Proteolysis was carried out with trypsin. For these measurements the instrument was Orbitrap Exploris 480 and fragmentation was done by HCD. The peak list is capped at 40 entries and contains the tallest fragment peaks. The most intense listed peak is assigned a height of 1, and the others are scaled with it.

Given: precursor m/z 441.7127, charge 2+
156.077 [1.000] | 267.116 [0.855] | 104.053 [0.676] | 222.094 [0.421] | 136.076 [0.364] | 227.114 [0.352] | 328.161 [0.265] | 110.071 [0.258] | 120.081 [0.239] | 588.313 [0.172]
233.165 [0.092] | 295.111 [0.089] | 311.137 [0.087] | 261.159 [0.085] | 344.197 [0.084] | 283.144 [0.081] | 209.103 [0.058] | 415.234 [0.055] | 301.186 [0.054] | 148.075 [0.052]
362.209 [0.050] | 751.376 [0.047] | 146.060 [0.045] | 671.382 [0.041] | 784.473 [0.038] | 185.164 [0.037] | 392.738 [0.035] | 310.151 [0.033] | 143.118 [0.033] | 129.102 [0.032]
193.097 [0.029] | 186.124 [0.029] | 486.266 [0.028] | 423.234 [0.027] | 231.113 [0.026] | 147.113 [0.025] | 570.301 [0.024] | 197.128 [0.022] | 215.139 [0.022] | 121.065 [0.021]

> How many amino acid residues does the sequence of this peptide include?
A total of 7 residues.

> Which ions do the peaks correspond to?
156.077 (y1 +H), 227.114 (y2 +A), 328.161 (y3 +T), 588.313 (y5 +FL), 751.376 (y6 +Y), 295.111 (b2 +MY), 209.103 (y2-H2O), 310.151 (y3-H2O), 423.234 (y4-H2O), 570.301 (y5-H2O), 267.116 (a2), 197.128 (int LT-H2O), 215.139 (int LT), 233.165 (int FL-CO), 261.159 (int FL), 283.144 (int YF-CO), 311.137 (int YF), 344.197 (int FLT-H2O), 362.209 (int FLT), 104.053 (imm(M)), 110.071 (imm(H)), 120.081 (imm(F)), 136.076 (imm(Y))

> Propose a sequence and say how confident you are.
MYFLTAH - firm, 98%

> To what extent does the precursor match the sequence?
Calculated m/z: 441.7126; error: +0.3 ppm.